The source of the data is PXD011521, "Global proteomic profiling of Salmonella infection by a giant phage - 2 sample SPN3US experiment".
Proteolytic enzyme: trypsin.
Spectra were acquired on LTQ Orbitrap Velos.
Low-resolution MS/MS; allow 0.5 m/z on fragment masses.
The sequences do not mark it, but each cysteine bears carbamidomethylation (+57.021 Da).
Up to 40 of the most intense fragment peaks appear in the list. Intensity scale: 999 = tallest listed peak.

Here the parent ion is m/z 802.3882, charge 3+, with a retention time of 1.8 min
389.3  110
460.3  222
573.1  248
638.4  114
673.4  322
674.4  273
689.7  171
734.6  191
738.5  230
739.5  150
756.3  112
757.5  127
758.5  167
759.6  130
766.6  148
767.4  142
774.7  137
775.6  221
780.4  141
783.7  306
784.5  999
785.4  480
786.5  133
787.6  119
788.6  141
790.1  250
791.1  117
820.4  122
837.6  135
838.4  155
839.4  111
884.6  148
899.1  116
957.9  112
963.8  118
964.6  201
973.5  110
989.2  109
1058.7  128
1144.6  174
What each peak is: 389.3 [y3], 460.3 [y4], 674.4 [y6], 837.6 [y7], 784.5 [y14^2+], 884.6 [y16^2+], 957.9 [y17^2+], 638.4 [b5], 838.4 [b7], 973.5 [b17^2+], 1058.7 [b19^2+], 964.6 [b17-H2O^2+], 820.4 [b7-H2O or y7-NH3]
Match: EVDFFSIGTN[+0.9840]DLTQYTLAVDR
Estimated confidence: uncertain
Other candidates: EVDFFSIGTNDLTQ[+0.9840]YTLAVDR [outside chance]
Precursor neutral mass: 2404.143 Da